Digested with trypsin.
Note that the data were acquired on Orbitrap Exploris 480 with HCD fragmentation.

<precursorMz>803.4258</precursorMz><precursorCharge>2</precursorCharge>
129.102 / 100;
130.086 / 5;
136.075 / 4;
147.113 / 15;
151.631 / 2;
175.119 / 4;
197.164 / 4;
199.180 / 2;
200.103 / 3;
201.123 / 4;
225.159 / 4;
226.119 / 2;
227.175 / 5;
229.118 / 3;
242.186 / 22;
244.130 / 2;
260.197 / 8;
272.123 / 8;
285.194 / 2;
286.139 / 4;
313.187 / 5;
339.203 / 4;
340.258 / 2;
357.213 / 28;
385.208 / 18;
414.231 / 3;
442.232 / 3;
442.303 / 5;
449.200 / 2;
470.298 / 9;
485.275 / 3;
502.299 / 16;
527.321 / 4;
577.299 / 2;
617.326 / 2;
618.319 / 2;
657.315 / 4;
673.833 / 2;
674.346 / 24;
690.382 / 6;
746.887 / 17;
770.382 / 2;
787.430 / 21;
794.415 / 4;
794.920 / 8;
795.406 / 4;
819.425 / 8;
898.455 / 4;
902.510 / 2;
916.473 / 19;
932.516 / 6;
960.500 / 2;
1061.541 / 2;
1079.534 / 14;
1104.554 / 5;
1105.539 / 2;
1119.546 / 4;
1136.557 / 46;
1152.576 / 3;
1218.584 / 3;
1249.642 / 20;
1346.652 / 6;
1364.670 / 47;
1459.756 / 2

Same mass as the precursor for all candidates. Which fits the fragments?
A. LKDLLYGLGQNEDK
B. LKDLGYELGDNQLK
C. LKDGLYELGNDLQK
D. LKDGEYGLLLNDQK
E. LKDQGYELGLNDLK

LKDLGYELGDNQLK (B).

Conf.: 99%
Annotation: 129.10 y1-H2O, 1364.67 y12, 1136.56 y10, 357.21 b3, 674.35 y6, 242.19 b2, 787.43 y7, 1249.64 y11, 916.47 y8, 746.89 y13^2+, 502.30 y4, 147.11 y1, 1079.53 y9, 470.30 b4, 794.92 parent-NH3^2+, 260.20 y2, 819.43 b7, 1346.65 b12, 690.38 b6, 932.52 b8, 1104.55 b10, 442.30 a4, 130.09 y1-NH3, 339.20 b3-H2O, 794.42 parent-H2O^2+, 201.12 DL-CO internal, 527.32 b5, 136.08 imm(Y), 286.14 DLG internal, 657.32 y6-NH3, 898.46 y8-H2O, 225.16 b2-NH3, 485.28 y4-NH3, 229.12 DL internal, 617.33 y5, 244.13 KD internal, 449.20 DLGY internal, 673.83 b12^2+